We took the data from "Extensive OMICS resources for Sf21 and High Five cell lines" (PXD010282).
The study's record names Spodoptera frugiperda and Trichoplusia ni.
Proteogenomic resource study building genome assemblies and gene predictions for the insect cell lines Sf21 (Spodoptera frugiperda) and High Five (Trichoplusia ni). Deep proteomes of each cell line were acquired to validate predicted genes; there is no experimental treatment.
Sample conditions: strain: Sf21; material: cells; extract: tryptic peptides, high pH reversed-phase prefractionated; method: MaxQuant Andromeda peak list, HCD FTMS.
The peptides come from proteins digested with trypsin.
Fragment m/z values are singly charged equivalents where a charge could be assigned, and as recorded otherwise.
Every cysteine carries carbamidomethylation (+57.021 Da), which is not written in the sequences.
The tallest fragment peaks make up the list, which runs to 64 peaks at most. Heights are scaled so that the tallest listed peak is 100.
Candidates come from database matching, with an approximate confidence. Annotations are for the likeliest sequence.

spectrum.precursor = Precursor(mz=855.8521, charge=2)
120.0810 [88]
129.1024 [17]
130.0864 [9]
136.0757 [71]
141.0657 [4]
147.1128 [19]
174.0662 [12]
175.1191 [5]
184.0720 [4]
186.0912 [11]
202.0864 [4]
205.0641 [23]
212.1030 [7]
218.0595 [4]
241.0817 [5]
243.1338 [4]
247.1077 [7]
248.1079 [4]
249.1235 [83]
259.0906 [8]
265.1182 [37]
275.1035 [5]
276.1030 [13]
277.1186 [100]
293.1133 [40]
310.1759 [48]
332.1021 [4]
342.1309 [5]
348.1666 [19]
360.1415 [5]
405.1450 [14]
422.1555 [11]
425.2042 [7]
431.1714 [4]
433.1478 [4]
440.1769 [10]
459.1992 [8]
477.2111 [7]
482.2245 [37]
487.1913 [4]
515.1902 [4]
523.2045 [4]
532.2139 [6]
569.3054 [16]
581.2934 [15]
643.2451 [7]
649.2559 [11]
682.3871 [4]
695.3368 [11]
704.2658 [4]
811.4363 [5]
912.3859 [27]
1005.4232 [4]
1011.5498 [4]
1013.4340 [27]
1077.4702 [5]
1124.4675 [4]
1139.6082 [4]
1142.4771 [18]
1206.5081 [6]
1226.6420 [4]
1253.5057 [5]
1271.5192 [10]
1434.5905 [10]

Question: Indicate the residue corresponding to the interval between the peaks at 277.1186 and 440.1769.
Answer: With a residue mass of 163.0633, tyrosine (Y) matches the gap of 163.0583.

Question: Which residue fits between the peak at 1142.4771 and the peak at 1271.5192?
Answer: The observed gap, 129.0421, agrees with the residue mass of glutamate (E), 129.0426.

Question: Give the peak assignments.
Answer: imm(F) = 120.0810, y1-H2O = 129.1024, y1-NH3 = 130.0864, imm(Y) = 136.0757, y1 = 147.1128, int(GC) = 218.0595, int(EE-H2O) = 241.0817, a2 = 249.1235, int(EE) = 259.0906, int(EY-CO) = 265.1182, int(EY-H2O) = 275.1035, b2 = 277.1186, int(EY) = 293.1133, y2 = 310.1759, int(GCN) = 332.1021, int(EET-H2O) = 342.1309, int(EET) = 360.1415, int(EYE) = 422.1555, y3 = 425.2042, int(GCNV) = 431.1714, int(TGCN) = 433.1478, b3 = 440.1769, y4 = 482.2245, int(YEET) = 523.2045, y5 = 581.2934, y6 = 695.3368, y8 = 912.3859, y9 = 1013.4340, y10-H2O = 1124.4675, y10 = 1142.4771, y11-H2O = 1253.5057, y11 = 1271.5192, y12 = 1434.5905

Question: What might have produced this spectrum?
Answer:
- FEYEETGCNVGDYK (confidence 99%)

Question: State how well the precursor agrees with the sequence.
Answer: Since the calculated m/z is 855.8512, the error works out to +1.0 ppm.

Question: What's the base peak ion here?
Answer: The m/z 277.1186 peak is b2, meaning the first 2 residues (FE), charge 1+.